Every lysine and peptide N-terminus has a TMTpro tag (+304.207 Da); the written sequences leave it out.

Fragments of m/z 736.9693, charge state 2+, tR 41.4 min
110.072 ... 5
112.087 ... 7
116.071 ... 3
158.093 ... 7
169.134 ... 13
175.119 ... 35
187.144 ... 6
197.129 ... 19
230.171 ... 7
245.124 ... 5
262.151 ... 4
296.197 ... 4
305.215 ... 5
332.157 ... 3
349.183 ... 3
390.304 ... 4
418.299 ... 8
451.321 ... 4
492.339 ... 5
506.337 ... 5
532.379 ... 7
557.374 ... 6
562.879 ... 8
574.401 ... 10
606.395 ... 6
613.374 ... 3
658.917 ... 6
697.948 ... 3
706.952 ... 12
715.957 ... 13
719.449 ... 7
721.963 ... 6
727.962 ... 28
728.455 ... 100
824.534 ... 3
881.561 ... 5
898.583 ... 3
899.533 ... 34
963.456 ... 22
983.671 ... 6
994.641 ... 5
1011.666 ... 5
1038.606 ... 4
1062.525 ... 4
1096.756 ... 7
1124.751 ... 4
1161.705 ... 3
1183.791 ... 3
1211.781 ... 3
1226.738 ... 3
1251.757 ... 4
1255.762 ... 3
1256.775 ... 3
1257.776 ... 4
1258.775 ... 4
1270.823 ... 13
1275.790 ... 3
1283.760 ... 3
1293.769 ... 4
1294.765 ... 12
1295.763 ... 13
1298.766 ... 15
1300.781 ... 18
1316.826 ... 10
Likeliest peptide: LRPVAGLLSSR 99%
Molecular formula: C59[13C]7H118N18[15N]2O17; Monoisotopic mass: 1471.9159 Da; Mass error: +5.5 ppm; Matched intensity: 61%; Source protein: Phenylalanine-4-hydroxylase (Pah, P16331); Location: 242-252; Precursor neutral mass: 1471.924 Da
Matched peaks: 175.119 y1, 262.151 y2, 349.183 y3, 899.533 y9, 418.299 b1, 574.401 b2, 898.583 b6, 1011.666 b7, 506.337 b7²⁺, 1124.751 b8, 562.879 b8²⁺, 1211.781 b9, 606.395 b9²⁺, 158.093 y1-NH3, 245.124 y2-NH3, 332.157 y3-NH3, 1038.606 y10-NH3, 557.374 b2-NH3, 824.534 b5-NH3, 881.561 b6-NH3, 994.641 b7-NH3, 390.304 a1, 983.671 a7, 1096.756 a8, 1183.791 a9, 727.962 precursor-H2O²⁺, 728.455 precursor-NH3²⁺, 169.134 internal PV-CO, 197.129 internal PV, 112.087 immonium R-NH3, 305.215 intact tag

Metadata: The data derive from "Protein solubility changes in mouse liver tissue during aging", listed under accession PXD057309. The material is from Mus musculus. The study examines how protein solubility changes in mouse liver with age, profiling soluble and insoluble (insolubilome) protein fractions. Liver tissue fractions from mice of different ages were TMT 18-plex labelled, pooled and fractionated, so each run holds all conditions. Liver fractions run on short gels, in-gel trypsin digestion, TMT 18-plex labelling, pooled, basic pH reverse-phase offline fractionation, nano C18 acidic LC-MS/MS (90 min) in data-dependent HCD mode. The proteins underwent trypsin digestion. Instrument used: Orbitrap Exploris 480. Fragmentation used: HCD.